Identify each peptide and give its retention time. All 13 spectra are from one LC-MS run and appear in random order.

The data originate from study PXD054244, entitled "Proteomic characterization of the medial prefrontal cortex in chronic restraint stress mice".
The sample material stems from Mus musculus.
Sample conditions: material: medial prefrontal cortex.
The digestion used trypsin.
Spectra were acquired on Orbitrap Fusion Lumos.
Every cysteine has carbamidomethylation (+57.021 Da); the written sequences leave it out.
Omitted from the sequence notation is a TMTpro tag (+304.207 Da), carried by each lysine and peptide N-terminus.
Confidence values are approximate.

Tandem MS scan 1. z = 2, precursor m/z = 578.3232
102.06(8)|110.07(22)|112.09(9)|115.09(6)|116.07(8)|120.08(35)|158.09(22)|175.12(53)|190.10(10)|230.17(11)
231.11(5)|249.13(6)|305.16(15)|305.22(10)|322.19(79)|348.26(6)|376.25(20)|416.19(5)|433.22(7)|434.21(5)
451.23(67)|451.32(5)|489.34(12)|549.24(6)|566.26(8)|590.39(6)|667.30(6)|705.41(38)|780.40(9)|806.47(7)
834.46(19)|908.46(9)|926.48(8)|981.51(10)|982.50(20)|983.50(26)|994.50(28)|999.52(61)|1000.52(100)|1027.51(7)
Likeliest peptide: ALTDEFR 0.99
Peak labels: 322.19 y2; 451.23 y3; 175.12 y1; 705.41 b4; 120.08 imm F; 158.09 y1-NH3; 376.25 b1; 834.46 b5; 305.16 y2-NH3; 489.34 b2; 305.22 intact tag; 112.09 imm R-NH3; 780.40 y6; 566.26 y4; 102.06 imm E; 433.22 y3-H2O; 590.39 b3; 348.26 a1; 667.30 y5; 549.24 y4-NH3; 434.21 y3-NH3
Eluted at 35.1 min

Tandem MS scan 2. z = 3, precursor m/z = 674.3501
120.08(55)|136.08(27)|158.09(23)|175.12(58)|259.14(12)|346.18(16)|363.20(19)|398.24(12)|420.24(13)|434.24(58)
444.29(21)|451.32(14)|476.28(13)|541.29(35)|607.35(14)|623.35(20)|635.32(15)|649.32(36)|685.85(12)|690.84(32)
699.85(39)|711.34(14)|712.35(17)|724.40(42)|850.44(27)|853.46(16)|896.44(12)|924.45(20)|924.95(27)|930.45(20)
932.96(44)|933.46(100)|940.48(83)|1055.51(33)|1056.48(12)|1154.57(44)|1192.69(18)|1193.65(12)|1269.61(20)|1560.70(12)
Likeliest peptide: RYQDVDSETFISTR 0.99
Peak labels: 940.48 y8; 434.24 b4++; 175.12 y1; 120.08 imm F; 1154.57 y10; 724.40 y6; 699.85 b9++; 649.32 b8++; 541.29 b6++; 1055.51 y9; 690.84 b9-H2O++; 850.44 b4-NH3; 136.08 imm Y; 158.09 y1-NH3; 623.35 y5; 1269.61 y11; 363.20 y3; 346.18 y3-NH3; 853.46 y7; 607.35 b2-NH3; 476.28 y4; 259.14 y2-NH3
Eluted at 31.6 min

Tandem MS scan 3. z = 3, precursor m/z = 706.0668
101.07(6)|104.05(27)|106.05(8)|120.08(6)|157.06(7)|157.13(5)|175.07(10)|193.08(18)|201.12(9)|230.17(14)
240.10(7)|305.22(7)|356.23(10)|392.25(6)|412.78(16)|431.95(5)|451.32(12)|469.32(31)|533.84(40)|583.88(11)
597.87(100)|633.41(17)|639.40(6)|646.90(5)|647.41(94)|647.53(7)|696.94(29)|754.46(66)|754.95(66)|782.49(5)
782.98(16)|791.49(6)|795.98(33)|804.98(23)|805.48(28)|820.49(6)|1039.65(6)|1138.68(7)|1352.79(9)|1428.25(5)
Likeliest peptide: SKLEQVVDTMALSS 0.99
Peak labels: 597.87 b5++; 647.41 b6++; 754.95 b8++ M+1; 754.46 b8++; 533.84 b4++; 795.98 b9-H2O++; 469.32 b3++; 696.94 b7++; 805.48 b9++ M+1; 104.05 imm M; 804.98 b9++; 193.08 y2; 412.78 b2++; 175.07 y2-H2O; 201.12 int(LS); 106.05 y1; 305.22 intact tag; 101.07 imm Q; 392.25 b1
Eluted at 54.2 min

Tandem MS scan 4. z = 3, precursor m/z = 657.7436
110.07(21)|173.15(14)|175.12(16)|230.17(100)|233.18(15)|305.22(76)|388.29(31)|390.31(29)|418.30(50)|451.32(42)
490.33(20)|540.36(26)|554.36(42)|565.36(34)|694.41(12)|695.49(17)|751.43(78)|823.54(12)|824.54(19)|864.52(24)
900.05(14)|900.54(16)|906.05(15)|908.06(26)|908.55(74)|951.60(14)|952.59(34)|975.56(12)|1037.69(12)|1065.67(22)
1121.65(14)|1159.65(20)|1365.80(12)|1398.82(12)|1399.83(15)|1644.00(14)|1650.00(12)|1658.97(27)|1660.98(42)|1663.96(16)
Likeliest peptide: IKEQIGENK 0.99
Peak labels: 751.43 y4; 305.22 intact tag; 418.30 b1; 451.32 y1; 554.36 b4++; 565.36 y2; 390.31 a1; 864.52 y5; 490.33 b3++; 694.41 y3
Eluted at 28.9 min

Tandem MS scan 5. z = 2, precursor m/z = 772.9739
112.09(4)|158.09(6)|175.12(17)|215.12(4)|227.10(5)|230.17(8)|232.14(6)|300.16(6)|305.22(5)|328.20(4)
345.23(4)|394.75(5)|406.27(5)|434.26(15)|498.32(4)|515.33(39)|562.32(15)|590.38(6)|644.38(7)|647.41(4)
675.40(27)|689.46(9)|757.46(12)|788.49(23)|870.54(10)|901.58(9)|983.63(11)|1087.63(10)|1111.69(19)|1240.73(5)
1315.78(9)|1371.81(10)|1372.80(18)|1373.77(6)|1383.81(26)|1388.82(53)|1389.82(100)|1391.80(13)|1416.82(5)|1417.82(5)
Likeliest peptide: EQLILEGLLGR 0.99
Peak labels: 515.33 y5; 675.40 b3; 788.49 b4; 1111.69 y10; 175.12 y1; 562.32 b2; 434.26 b1; 757.46 y7; 983.63 y9; 870.54 y8; 1087.63 b7; 901.58 b5; 644.38 y6; 158.09 y1-NH3; 300.16 int(LEG); 232.14 y2; 406.27 a1; 305.22 intact tag; 215.12 y2-NH3; 328.20 y3-NH3; 345.23 y3; 647.41 a3; 112.09 imm R-NH3
Eluted at 56.4 min

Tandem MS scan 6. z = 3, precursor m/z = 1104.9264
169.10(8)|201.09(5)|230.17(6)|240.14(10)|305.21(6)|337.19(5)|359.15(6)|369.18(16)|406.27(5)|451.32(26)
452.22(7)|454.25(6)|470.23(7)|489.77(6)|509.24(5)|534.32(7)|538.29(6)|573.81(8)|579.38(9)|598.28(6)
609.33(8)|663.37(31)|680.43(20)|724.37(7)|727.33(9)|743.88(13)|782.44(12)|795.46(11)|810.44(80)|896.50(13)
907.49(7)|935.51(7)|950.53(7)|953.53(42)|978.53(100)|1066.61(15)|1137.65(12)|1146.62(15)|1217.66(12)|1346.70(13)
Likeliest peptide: TQEFPAPAAETGAETSVALALGTDTQK 0.99
Peak labels: 978.53 b6; 810.44 b4; 953.53 y6; 663.37 b3; 451.32 y1; 680.43 y3; 369.18 int(PAAE); 1066.61 y7; 1146.62 b8; 1346.70 b10; 896.50 y5; 1217.66 b9; 782.44 a4; 1137.65 y8; 795.46 y4; 240.14 int(APA); 579.38 y2; 169.10 int(PA); 950.53 a6; 935.51 y6-H2O; 907.49 b5; 470.23 int(PAAET); 534.32 b2; 305.21 intact tag; 201.09 int(AE); 406.27 b1; 337.19 int(PAPA)
Eluted at 49.9 min

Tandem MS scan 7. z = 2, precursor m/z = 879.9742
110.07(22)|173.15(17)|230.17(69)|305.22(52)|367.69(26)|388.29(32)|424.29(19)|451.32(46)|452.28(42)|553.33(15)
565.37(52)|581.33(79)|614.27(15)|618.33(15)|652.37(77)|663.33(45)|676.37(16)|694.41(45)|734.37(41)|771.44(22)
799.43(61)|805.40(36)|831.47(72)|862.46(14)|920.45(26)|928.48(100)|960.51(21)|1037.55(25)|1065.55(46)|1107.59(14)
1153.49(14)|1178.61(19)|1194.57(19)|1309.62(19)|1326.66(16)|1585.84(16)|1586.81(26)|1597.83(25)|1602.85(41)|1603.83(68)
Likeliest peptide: FEAFEHENK 0.99
Peak labels: 928.48 b5; 581.33 b2; 652.37 b3; 831.47 y4; 799.43 b4; 565.37 y2; 305.22 intact tag; 1065.55 b6; 451.32 y1; 694.41 y3; 452.28 b1; 110.07 imm H; 771.44 a4; 960.51 y5; 1194.57 b7; 1178.61 y7; 424.29 a1; 553.33 a2; 1107.59 y6
Eluted at 33.9 min

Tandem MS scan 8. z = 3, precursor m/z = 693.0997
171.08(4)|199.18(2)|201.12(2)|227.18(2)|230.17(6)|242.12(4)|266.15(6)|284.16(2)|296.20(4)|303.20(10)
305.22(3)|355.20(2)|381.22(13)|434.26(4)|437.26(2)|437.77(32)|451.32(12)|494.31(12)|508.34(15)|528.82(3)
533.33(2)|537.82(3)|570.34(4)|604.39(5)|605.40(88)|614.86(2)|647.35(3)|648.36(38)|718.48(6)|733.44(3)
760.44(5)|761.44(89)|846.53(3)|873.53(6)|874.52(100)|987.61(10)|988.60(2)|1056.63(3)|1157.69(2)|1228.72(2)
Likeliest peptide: EVDILISTALIPGK 0.99
Peak labels: 874.52 b5; 761.44 b4; 605.40 y3; 648.36 b3; 508.34 y2; 451.32 y1; 303.20 y3++; 987.61 b6; 718.48 y4; 434.26 b1; 1056.63 b7-H2O; 305.22 intact tag; 733.44 a4; 846.53 a5; 533.33 b2; 199.18 int(IL-CO); 1228.72 b9-H2O; 1157.69 b8-H2O; 227.18 int(IL); 201.12 int(IS)
Eluted at 58.0 min

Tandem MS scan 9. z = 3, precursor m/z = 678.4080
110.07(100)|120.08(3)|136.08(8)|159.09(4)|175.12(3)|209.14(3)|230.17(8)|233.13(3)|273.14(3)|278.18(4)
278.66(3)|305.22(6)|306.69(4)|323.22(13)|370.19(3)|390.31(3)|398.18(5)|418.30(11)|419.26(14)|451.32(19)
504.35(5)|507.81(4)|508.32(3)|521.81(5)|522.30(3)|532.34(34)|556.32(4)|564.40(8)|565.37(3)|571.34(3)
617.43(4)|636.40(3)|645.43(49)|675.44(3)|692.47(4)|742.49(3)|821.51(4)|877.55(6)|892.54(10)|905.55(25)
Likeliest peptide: NIIPYHVAEQLK 0.99
Peak labels: 110.07 imm H; 645.43 b3; 532.34 b2; 905.55 b5; 451.32 y1; 419.26 b1; 892.54 y5; 564.40 y2; 136.08 imm Y; 305.22 intact tag; 877.55 a5; 521.81 b6++; 504.35 a2; 398.18 int(PYH); 692.47 y3; 821.51 y4; 556.32 y7-NH3++; 617.43 a3; 675.44 y3-NH3; 742.49 b4; 571.34 b7++
Eluted at 40.0 min

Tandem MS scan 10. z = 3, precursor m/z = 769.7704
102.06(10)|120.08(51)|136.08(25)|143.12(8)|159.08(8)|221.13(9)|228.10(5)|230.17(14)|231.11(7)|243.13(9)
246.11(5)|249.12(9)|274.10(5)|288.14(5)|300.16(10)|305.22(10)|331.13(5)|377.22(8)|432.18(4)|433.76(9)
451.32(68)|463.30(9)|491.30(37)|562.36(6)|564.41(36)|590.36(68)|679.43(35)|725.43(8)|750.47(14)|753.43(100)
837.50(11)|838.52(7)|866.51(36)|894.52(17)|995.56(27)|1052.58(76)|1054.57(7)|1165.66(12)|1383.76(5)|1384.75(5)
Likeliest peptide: WVYLEGIFTGSADIK 0.99
Peak labels: 753.43 b3; 1052.58 b6; 451.32 y1; 590.36 b2; 120.08 imm F; 491.30 b1; 866.51 b4; 564.41 y2; 679.43 y3; 995.56 b5; 136.08 imm Y; 894.52 y6; 750.47 y4; 1165.66 b7; 837.50 y5; 102.06 imm E; 305.22 intact tag; 300.16 int(LEG); 243.13 int(LE); 463.30 a1; 249.12 int(FT); 221.13 int(FT-CO); 725.43 a3; 159.08 int(TG); 838.52 a4; 231.11 int(FT-H2O); 562.36 a2; 331.13 int(GSAD); 228.10 int(TGS-H2O); 274.10 int(SAD); 246.11 int(TGS)
Eluted at 59.4 min

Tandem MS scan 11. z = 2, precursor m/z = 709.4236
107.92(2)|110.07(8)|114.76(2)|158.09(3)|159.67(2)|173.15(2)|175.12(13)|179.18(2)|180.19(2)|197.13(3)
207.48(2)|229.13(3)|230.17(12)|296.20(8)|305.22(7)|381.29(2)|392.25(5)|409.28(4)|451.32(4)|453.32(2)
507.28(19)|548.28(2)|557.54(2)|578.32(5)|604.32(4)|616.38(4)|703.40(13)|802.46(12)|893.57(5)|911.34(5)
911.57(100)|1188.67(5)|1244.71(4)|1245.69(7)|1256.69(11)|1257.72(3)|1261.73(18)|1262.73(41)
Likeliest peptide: SDPVVIVSAAR 0.99
Peak labels: 911.57 y9; 507.28 b2; 703.40 b4; 175.12 y1; 802.46 b5; 296.20 int(PVV); 305.22 intact tag; 893.57 y9-H2O; 392.25 b1; 616.38 y6; 604.32 b3; 158.09 y1-NH3; 197.13 int(PV); 229.13 y2-NH3
Eluted at 33.9 min

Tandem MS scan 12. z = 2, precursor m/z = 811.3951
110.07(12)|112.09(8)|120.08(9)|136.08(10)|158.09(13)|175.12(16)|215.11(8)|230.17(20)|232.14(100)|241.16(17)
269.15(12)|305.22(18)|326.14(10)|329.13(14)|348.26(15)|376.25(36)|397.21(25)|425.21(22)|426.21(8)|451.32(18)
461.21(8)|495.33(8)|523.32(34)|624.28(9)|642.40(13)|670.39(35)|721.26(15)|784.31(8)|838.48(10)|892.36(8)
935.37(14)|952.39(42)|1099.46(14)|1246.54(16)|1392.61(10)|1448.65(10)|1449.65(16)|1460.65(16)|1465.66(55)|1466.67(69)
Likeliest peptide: AFFPACYGGDGR 0.99
Peak labels: 232.14 y2; 952.39 y9; 376.25 b1; 670.39 b3; 523.32 b2; 305.22 intact tag; 1246.54 y11; 175.12 y1; 348.26 a1; 935.37 y9-NH3; 329.13 int(PAC); 1099.46 y10; 158.09 y1-NH3; 642.40 a3; 136.08 imm Y; 838.48 b5; 624.28 y6; 120.08 imm F; 495.33 a2; 215.11 y2-NH3; 461.21 y5; 112.09 imm R-NH3; 784.31 y7
Eluted at 41.9 min

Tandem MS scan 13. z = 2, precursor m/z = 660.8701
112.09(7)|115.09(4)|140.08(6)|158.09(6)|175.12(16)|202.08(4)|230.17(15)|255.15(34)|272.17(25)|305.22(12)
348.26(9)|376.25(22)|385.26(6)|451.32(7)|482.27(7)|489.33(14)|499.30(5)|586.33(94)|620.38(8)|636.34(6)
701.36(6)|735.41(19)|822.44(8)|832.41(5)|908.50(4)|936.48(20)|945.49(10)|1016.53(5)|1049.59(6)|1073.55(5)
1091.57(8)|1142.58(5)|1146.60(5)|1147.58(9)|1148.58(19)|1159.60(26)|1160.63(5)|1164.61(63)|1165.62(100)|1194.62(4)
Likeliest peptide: ALMDSNLPR 0.99
Peak labels: 586.33 y5; 255.15 y2-NH3; 272.17 y2; 376.25 b1; 936.48 b6; 735.41 b4; 175.12 y1; 489.33 b2; 305.22 intact tag; 945.49 y8; 348.26 a1; 822.44 b5; 620.38 b3; 482.27 y4-NH3; 112.09 imm R-NH3; 701.36 y6; 385.26 y3; 158.09 y1-NH3; 499.30 y4; 832.41 y7; 202.08 int(SN)
Eluted at 34.5 min